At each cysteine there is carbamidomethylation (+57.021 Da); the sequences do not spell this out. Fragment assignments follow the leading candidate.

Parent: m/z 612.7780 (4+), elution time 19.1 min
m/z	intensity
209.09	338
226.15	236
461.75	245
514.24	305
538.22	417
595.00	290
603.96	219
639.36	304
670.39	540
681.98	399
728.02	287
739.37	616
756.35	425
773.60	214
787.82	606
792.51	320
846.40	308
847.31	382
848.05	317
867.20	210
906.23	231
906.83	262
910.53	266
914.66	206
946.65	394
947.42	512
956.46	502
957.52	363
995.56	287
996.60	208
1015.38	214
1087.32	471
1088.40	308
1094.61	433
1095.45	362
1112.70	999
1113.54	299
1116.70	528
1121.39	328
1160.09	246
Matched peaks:
756.35 z7
1087.32 z10
670.39 z12^2+
728.02 z13^2+
906.23 z16^2+
956.46 z17^2+
1112.70 z20^2+
209.09 b2
226.15 c2
538.22 c5
639.36 c6
681.98 c12^2+
739.37 c13^2+
847.31 c15^2+
946.65 c17^2+
1116.70 c20^2+
1160.09 c21^2+
995.56 c9 or b18^2+
Possible sequences: {"AHSPQTDLKDDHDESTPDPQSK": "99%"}
Protein: Nucleoporin NUP100/NSP100 (NUP100, Q02629) | Residues: 761-782 | Measured neutral mass: 2447.083 Da | Order not shown by the fragments: A1-H2, S3-Q5, D7-K9, D11-H12, E14-S15, T16-P17, D18-Q20

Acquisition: The sample under study is from Saccharomyces cerevisiae. Recorded for this sample: material: chromatin fraction. enzyme=trypsin. Fragment spectra were generated by EThcD and measured on Orbitrap Fusion. MS2 resolution: low (0.5 m/z tolerance).